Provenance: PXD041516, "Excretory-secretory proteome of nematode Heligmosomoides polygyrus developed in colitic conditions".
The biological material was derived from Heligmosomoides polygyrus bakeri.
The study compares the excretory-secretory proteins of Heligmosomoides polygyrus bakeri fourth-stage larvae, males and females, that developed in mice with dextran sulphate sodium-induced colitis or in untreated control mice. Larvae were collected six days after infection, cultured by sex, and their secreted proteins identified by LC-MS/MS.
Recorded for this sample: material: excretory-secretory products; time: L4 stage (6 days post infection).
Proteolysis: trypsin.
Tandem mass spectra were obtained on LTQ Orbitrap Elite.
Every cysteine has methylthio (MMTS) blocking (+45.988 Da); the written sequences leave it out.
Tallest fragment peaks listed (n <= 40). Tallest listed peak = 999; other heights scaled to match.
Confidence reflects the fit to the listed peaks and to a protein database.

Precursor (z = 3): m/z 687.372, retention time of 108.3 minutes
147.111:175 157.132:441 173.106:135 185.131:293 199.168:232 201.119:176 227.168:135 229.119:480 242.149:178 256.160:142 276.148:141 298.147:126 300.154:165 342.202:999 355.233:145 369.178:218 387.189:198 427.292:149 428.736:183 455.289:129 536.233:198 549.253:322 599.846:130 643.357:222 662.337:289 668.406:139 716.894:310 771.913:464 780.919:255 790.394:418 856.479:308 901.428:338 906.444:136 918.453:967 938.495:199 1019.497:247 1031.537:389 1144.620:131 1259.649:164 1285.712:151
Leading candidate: ALDSIQFSSGTTAIHSALLK (fairly confident, 90%)
Modified residues: none
Molecular formula: C91H150N24O30
Calculated monoisotopic mass: 2059.0950 Da
Cleavages seen: 9 of 19
Protein: VWFA domain-containing protein (HPBE_LOCUS12140, A0A183FV49)
Protein positions: 105-124
Taxon: Heligmosomoides polygyrus
Measured neutral mass: 2059.094 Da
Residues the ladder does not order: A1-L2, S9-I14, H15-L19
Ion assignments:
147.111 175 y1
157.132 441 a2
173.106 135 none
185.131 293 b2
199.168 232 none
201.119 176 none
227.168 135 none
229.119 480 none
242.149 178 none
256.160 142 none
276.148 141 none
298.147 126 none
300.154 165 b3
342.202 999 none
355.233 145 none
369.178 218 b4-18
387.189 198 b4
427.292 149 y4-17
428.736 183 none
455.289 129 none
536.233 198 none
549.253 322 none
599.846 130 y12^2+
643.357 222 y13^2+
662.337 289 none
668.406 139 y6
716.894 310 y14^2+
771.913 464 y15-18^2+
780.919 255 y15^2+
790.394 418 none
856.479 308 none
901.428 338 none
906.444 136 none
918.453 967 none
938.495 199 y18^2+
1019.497 247 none
1031.537 389 none
1144.620 131 none
1259.649 164 none
1285.712 151 y13